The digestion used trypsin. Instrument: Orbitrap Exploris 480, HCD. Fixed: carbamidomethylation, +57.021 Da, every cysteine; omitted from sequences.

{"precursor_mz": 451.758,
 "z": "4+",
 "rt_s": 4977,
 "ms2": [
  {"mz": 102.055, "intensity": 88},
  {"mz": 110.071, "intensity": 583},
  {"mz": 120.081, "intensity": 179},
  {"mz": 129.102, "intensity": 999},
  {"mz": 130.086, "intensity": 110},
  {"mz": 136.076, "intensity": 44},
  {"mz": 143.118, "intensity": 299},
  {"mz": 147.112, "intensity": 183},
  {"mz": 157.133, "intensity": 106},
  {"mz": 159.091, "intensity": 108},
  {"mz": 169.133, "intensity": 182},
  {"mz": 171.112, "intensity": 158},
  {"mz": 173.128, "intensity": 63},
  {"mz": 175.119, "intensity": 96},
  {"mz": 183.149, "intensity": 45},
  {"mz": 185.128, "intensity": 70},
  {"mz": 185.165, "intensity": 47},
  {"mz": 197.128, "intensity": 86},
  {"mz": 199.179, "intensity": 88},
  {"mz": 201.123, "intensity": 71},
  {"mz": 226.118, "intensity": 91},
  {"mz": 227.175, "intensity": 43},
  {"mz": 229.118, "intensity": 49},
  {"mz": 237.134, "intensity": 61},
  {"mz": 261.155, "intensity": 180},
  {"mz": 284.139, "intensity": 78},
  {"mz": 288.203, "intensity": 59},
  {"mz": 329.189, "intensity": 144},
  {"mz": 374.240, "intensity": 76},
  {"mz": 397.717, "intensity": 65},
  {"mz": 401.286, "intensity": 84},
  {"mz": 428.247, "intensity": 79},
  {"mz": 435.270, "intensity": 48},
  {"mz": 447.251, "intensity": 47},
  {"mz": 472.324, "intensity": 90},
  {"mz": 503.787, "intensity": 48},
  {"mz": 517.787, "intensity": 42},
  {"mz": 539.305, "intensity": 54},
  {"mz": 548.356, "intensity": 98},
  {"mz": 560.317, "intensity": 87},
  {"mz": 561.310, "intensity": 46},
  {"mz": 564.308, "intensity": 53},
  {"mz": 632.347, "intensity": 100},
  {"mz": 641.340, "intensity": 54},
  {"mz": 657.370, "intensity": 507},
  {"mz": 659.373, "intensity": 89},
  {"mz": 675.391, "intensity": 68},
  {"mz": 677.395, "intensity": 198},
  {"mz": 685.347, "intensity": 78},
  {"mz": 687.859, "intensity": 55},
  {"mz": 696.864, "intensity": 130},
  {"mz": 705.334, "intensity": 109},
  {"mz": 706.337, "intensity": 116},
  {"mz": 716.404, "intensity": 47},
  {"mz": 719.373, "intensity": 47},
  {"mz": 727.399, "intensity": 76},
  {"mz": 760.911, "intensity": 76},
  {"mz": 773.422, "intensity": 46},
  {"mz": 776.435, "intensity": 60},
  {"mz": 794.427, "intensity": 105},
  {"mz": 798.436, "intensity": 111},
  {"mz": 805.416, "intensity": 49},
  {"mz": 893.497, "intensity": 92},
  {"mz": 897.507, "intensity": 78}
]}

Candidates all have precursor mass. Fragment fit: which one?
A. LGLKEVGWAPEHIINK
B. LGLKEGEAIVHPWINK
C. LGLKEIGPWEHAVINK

The peptide is LGLKEGEAIVHPWINK (B). Matched b and y ions by option: 8 for A, 19 for B and 8 for C.

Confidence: 99%
Peak labels: 102.055: immonium E, 110.071: immonium H, 129.102: y1-18, 130.086: y1-17, 143.118: a2, 147.112: y1, 157.133: int. AI-28, 159.091: immonium W, 171.112: b2, 185.128: int. AI, 237.134: int. VH, 261.155: y2, 284.139: int. PW, 329.189: y5(2+), 374.240: y3, 397.717: y6(2+), 428.247: int. GLKE, 447.251: y7(2+), 503.787: y8(2+), 539.305: y9(2+), 560.317: y4, 564.308: y15(3+), 632.347: y11(2+), 657.370: y5, 687.859: y12-18(2+), 696.864: y12(2+), 727.399: b7, 760.911: y13(2+), 794.427: y6, 798.436: b8, 893.497: y7